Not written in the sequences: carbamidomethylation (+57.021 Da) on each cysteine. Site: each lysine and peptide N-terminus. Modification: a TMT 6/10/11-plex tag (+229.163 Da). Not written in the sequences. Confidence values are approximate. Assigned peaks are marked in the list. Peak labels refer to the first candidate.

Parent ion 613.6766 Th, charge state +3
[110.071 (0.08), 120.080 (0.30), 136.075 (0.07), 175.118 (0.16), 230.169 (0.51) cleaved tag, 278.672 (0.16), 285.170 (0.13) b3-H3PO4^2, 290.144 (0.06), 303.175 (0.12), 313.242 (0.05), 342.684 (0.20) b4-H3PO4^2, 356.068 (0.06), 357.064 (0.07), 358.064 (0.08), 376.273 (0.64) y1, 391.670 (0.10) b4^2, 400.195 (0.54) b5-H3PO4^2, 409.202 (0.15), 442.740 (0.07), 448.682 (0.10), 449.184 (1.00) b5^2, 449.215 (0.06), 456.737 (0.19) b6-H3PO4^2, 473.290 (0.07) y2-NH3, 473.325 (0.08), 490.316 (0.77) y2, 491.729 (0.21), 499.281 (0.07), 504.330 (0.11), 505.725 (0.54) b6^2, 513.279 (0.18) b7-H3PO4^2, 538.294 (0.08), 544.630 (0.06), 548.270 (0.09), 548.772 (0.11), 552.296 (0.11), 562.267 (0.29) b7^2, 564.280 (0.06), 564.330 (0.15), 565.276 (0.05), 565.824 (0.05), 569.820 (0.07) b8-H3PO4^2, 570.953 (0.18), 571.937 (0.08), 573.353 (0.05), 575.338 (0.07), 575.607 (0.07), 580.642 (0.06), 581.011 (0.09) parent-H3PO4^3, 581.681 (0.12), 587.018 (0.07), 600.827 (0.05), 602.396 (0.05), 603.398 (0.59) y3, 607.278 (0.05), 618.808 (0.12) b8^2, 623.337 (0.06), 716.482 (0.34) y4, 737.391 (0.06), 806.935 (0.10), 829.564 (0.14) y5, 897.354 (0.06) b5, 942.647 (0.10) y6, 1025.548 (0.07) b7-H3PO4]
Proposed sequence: RNS[Phospho]DDLLLLNK - 99%
Modifications: phosphorylation on S3; Elemental formula: C71[13C]8H138N19[15N]2O26P; Theoretical neutral mass: 1838.0069 Da; Matched intensity: 64%; Backbone bonds with an ion: 7 of 10; Species: Danio rerio; Neutral mass: 1838.008 Da

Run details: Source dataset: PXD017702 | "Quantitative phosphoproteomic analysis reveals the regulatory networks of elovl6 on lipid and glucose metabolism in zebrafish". Species of origin: Danio rerio. Conditions of this sample: material: liver; extract: IMAC phosphopeptide enrichment; tmt mix: wild type and elovl6 knockout livers. Proteins were digested with trypsin. Instrument used: Q Exactive Plus. Fragmentation used: HCD.